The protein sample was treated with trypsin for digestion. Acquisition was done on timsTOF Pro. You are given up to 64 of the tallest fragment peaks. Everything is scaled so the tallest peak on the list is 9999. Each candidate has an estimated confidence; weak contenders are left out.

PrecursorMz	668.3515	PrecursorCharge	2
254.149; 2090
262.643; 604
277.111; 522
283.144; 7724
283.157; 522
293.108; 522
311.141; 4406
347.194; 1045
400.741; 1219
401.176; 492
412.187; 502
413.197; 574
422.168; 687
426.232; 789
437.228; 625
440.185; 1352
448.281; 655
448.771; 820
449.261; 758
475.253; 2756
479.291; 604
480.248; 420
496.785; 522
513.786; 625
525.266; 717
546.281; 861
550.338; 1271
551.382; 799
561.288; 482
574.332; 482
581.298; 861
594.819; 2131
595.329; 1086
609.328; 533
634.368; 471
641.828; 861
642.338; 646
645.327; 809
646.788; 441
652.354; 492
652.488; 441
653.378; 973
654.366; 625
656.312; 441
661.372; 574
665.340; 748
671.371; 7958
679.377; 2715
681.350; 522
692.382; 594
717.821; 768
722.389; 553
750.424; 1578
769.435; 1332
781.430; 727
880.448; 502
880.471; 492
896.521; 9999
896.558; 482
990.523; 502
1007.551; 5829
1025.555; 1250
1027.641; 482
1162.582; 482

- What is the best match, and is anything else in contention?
  FYEPKPVGAEAK (confidence 99%)

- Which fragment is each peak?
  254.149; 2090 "PVG internal"
262.643; 604 "?"
277.111; 522 "?"
283.144; 7724 "a2+"
283.157; 522 "?"
293.108; 522 "?"
311.141; 4406 "b2+"
347.194; 1045 "y3+"
400.741; 1219 "?"
401.176; 492 "?"
412.187; 502 "a3+"
413.197; 574 "?"
422.168; 687 "b3-H2O+"
426.232; 789 "?"
437.228; 625 "?"
440.185; 1352 "b3+"
448.281; 655 "?"
448.771; 820 "y9++"
449.261; 758 "?"
475.253; 2756 "y5+"
479.291; 604 "?"
480.248; 420 "?"
496.785; 522 "?"
513.786; 625 "?"
525.266; 717 "PVGAEA internal"
546.281; 861 "?"
550.338; 1271 "PKPVGA internal"
551.382; 799 "?"
561.288; 482 "?"
574.332; 482 "?"
581.298; 861 "?"
594.819; 2131 "y11++"
595.329; 1086 "?"
609.328; 533 "?"
634.368; 471 "?"
641.828; 861 "?"
642.338; 646 "?"
645.327; 809 "?"
646.788; 441 "?"
652.354; 492 "?"
652.488; 441 "?"
653.378; 973 "?"
654.366; 625 "?"
656.312; 441 "?"
661.372; 574 "?"
665.340; 748 "b5+"
671.371; 7958 "y7+"
679.377; 2715 "?"
681.350; 522 "?"
692.382; 594 "?"
717.821; 768 "?"
722.389; 553 "?"
750.424; 1578 "?"
769.435; 1332 "?"
781.430; 727 "?"
880.448; 502 "?"
880.471; 492 "?"
896.521; 9999 "y9+"
896.558; 482 "?"
990.523; 502 "?"
1007.551; 5829 "y10-H2O+"
1025.555; 1250 "y10+"
1027.641; 482 "?"
1162.582; 482 "?"

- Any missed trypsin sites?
  There are none.

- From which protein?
  Replication-associated recombination protein A (CCNA_01342, A0A0H3C719), residues 406 to 417.

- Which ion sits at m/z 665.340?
  The peak at m/z 665.340 is the ion b5+, which here means the first 5 residues (FYEPK), charge 1+.